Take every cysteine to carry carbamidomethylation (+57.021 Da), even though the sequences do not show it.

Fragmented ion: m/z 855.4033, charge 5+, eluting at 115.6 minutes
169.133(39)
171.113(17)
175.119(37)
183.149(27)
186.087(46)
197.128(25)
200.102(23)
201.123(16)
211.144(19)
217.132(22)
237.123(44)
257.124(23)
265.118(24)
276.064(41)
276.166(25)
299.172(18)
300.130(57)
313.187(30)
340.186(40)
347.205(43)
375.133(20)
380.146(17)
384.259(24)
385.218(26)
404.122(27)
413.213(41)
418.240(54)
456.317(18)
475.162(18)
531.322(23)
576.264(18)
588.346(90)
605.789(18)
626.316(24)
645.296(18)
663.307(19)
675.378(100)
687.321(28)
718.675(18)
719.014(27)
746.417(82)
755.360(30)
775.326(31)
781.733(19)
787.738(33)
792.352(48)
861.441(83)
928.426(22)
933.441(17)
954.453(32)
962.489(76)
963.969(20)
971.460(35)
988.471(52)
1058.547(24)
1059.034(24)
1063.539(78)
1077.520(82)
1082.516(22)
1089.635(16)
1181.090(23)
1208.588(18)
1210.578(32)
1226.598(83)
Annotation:
mz,ion
175.119,y1+
276.166,y2+
347.205,y3+
418.240,y4+
531.322,y5+
588.346,y6+
675.378,y7+
746.417,y8+
861.441,y9+
962.489,y10+
1063.539,y11+
1226.598,y12+
186.087,b2+
300.130,b3+
413.213,b4+
663.307,b6+
792.352,b7+
988.471,b9+
1208.588,y12-H2O+
645.296,b6-H2O+
775.326,b7-NH3+
385.218,a4+
169.133,internal PV-CO
171.113,internal GL
183.149,internal PI-CO
197.128,internal PV
200.102,internal AQ
201.123,internal IS
211.144,internal PI
237.123,internal YT-CO
257.124,internal QQ
265.118,internal YT
276.064,internal CD
313.187,internal LAGA
340.186,internal PIE
375.133,internal CDV
380.146,internal SYE
404.122,internal GACD
626.316,internal PIETNA
Peptide call: ANNISYEPVPIETNAEAQQQYLAGACDVYTTDASGLAATR
Confidence: strong, 90%
Alternative assignments: nothing close
Mods: only the fixed ones; Formula: C182H282N50O67S; Monoisotopic mass: 4271.9917 Da; Error: -2.7 ppm; Bond coverage: 18 of 39; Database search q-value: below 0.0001; Protein's organism: Ruegeria pomeroyi; Neutral mass: 4271.980 Da; Residues whose order the peaks leave open: A1-N2, S5-Y6, P8-V9, P10-V28

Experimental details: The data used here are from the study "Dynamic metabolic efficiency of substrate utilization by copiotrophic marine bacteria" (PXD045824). Species in the dataset: Alteromonas macleodii and Ruegeria pomeroyi DSS-3. Cleavage enzyme: trypsin. The measurements were made on Orbitrap Fusion.